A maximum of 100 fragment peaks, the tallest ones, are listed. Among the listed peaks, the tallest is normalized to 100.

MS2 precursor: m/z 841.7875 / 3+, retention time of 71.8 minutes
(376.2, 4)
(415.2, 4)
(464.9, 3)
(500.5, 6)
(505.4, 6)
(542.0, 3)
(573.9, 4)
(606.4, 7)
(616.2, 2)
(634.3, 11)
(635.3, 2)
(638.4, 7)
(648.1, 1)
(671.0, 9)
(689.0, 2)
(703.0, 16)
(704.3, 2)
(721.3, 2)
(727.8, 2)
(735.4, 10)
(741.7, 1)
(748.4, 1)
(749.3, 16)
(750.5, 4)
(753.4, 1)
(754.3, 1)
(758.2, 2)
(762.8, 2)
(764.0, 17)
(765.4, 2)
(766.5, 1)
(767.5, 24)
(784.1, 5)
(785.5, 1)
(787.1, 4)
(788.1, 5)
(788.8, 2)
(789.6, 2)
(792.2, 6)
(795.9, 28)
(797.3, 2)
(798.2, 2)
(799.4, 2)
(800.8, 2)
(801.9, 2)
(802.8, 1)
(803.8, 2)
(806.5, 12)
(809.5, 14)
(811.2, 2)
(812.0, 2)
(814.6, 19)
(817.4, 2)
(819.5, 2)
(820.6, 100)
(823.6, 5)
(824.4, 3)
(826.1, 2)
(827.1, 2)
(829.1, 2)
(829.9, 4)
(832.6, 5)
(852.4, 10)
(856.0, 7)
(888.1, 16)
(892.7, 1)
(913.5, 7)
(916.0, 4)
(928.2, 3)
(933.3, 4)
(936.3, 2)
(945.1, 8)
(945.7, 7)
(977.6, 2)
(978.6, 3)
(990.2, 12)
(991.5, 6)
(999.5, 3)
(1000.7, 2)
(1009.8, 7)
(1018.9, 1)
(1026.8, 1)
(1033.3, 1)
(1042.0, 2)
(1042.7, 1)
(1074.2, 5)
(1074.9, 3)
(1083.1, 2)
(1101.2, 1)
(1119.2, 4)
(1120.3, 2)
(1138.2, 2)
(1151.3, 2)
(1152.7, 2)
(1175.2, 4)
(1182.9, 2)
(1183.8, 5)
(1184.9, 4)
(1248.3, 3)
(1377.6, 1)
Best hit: [TMT6plex]-K[TMT6plex]LEVAM[Oxidation]EEEGLADEEK[TMT6plex] (almost certain, 99%)
Molecular formula: C100[13C]12H186N21[15N]3O38S | Monoisotopic mass: 2522.3394 Da | Precursor error: +0.5 ppm | Intensity explained: 43% | Backbone bonds with an ion: 9 of 15 | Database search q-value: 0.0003 | Species: Homo sapiens | Neutral mass: 2522.341 Da | Order not fixed by the main ion series: K1-A5, M6-E8
Fragment assignments:
820.6: y(5)
795.9: b(10)^2
767.5: b(9)^2
703.0: b(8)^2
749.3: y(4)
888.1: b(12)^2
990.2: y(7)
634.3: y(3)
852.4: b(11)^2
505.4: y(2)
376.2: y(1)
999.5: b(5)
635.3: y(3)+i

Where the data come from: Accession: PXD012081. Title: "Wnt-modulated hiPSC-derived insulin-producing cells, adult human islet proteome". Biological source: Homo sapiens. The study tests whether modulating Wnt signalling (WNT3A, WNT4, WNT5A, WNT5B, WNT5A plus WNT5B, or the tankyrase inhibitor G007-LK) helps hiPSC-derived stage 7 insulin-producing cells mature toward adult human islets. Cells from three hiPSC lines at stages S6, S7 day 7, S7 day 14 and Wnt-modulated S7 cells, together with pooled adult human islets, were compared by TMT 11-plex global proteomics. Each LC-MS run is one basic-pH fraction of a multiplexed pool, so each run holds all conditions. Recorded for this sample: run type: fraction series; material: hiPSC-derived pancreatic endocrine cells and adult pancreatic islets (mixed in TMT pool); extract: basic pH reversed-phase peptide fraction. Proteins were proteolysed with trypsin. Spectra from Orbitrap Fusion, fragmentation method CID. Fragment tolerance: 0.5 m/z.